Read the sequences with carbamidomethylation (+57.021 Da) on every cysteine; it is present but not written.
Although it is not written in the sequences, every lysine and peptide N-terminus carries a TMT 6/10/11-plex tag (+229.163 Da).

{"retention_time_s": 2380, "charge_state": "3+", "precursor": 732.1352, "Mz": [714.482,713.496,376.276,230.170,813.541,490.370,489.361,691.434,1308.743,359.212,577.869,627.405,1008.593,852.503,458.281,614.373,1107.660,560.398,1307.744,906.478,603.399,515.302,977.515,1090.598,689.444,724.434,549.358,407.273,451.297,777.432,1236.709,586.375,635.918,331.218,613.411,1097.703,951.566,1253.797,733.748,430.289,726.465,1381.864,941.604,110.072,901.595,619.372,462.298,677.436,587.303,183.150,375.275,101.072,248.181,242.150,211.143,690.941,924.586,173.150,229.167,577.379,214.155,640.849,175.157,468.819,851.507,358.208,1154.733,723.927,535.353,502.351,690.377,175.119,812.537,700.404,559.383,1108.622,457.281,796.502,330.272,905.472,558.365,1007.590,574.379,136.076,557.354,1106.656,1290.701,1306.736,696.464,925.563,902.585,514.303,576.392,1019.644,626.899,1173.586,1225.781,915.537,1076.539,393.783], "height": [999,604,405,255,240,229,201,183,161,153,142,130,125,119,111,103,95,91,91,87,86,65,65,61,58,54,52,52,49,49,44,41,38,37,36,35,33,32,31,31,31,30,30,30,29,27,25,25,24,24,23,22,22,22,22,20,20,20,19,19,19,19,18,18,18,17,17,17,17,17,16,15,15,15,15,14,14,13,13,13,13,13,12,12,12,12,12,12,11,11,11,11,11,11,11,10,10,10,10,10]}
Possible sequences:
1. KGAVSPVGVQPILNK | 90%
2. KGAVSPVGVQPINLK | 10%
PTMs: only the fixed ones; Elemental formula: C92[13C]12H179N22[15N]3O25; Calculated monoisotopic mass: 2193.3818 Da; Precursor mass error: +0.9 ppm; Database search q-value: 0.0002; Order taken from the database: K1-S5, P6-V7, P11-I12, L13-N14
Assigned peaks for the leading candidate:
376.276 → y1
230.170 → intact tag
813.541 → y5
691.434 → b10²⁺
577.869 → b8²⁺
627.405 → b9²⁺
603.399 → y3
549.358 → b7²⁺
407.273 → y5²⁺
451.297 → b5²⁺
586.375 → y3-NH3
1097.703 → b7
1253.797 → b9
726.465 → precursor-NH3³⁺
1381.864 → b10
941.604 → y6
901.595 → b5
101.072 → Imm-Q
1154.733 → b8
796.502 → b12²⁺

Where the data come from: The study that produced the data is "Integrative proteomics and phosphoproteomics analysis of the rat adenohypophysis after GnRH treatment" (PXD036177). This one is from Rattus norvegicus. Sample details: material: adenohypophysis; multiplexed conditions: negative control and GnRH (gonadorelin) treated. Protein cleavage by trypsin. Peptides were fragmented with HCD and the spectra were recorded on Q Exactive HF.